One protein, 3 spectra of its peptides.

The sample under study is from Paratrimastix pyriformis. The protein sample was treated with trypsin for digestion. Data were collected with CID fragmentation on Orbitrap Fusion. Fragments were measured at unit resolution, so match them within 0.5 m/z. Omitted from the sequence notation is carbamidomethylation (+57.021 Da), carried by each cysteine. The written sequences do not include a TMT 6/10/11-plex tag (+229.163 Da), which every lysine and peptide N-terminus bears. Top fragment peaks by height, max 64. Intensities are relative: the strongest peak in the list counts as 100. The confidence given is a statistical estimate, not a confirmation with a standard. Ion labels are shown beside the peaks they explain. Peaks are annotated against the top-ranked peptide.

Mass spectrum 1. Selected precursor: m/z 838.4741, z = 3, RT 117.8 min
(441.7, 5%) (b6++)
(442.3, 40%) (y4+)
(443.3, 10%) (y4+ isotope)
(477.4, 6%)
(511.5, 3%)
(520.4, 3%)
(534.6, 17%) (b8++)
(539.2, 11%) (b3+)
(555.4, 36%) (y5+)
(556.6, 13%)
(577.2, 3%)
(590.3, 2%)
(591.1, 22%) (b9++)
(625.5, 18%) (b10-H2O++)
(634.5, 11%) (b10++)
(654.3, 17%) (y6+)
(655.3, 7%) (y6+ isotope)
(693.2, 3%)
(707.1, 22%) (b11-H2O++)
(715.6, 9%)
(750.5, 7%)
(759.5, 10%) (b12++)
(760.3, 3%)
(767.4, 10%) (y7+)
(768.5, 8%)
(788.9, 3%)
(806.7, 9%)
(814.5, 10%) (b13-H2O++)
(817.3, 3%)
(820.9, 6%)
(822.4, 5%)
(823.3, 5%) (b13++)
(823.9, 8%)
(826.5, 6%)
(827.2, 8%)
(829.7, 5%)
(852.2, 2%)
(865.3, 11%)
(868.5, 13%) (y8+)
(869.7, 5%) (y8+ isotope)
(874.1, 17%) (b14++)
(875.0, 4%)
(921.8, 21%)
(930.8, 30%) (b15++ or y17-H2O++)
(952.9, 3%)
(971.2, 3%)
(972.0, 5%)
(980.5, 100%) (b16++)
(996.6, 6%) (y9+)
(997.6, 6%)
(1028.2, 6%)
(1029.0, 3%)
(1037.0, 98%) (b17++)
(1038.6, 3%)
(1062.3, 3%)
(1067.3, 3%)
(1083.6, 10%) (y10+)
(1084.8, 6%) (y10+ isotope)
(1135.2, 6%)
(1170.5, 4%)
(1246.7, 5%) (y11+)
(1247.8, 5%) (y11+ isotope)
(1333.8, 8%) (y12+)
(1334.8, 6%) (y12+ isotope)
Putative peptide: TAHPFVANLSYSQTLVLPVAR (confidence 99%)

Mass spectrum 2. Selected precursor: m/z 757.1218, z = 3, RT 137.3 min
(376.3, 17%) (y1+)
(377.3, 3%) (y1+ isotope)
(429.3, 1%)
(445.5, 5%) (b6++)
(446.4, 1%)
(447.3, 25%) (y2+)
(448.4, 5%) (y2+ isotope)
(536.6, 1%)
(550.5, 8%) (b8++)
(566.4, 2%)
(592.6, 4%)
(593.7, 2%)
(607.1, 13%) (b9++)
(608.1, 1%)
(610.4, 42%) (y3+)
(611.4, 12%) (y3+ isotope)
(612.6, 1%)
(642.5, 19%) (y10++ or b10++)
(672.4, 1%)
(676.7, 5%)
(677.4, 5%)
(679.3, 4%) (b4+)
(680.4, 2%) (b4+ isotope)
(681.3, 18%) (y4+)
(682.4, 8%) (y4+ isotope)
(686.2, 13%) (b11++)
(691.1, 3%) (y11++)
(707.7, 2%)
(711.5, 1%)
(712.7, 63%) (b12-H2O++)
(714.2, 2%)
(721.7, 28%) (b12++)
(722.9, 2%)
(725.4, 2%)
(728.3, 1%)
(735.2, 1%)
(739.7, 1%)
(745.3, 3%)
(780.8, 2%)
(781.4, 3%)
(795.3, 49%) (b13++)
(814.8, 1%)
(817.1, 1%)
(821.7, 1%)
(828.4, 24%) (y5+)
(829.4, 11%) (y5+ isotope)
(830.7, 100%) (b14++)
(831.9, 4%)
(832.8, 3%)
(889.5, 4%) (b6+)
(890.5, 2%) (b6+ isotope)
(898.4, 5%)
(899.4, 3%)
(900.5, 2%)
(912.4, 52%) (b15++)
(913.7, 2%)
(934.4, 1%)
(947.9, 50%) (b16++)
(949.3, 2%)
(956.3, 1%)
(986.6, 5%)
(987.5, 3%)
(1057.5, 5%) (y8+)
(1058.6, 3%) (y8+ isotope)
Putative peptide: QAHLPLPLIASAFAYAK (confidence 99%)

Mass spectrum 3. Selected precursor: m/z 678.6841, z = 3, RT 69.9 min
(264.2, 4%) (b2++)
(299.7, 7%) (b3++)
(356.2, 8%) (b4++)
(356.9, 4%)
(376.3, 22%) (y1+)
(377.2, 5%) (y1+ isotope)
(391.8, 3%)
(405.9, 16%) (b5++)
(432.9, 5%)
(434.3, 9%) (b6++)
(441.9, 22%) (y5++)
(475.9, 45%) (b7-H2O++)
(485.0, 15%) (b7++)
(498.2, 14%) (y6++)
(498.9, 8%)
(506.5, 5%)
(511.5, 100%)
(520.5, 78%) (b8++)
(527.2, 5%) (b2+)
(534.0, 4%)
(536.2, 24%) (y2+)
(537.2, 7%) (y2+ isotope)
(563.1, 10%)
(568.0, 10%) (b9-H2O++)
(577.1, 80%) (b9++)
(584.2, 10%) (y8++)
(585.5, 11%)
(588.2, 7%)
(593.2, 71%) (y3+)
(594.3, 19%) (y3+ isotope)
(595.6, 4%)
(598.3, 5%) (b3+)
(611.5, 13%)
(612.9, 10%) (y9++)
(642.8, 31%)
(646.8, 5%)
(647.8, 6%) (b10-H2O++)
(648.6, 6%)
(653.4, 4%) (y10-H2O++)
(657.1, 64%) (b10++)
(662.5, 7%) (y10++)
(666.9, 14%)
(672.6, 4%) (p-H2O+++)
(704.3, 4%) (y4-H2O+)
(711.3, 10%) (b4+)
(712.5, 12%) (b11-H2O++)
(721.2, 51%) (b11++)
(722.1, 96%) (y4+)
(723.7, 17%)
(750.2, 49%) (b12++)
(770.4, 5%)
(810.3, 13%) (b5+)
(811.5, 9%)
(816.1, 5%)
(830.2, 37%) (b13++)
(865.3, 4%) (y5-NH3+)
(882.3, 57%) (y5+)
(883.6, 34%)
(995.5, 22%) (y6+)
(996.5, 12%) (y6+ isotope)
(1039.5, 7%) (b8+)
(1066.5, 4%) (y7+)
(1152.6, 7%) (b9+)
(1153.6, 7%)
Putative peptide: CHALVGTALCEGCK (confidence 99%)

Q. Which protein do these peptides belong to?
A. HECT E3 ubiquitin ligase (PAPYR_11101, A0ABQ8U8Q8).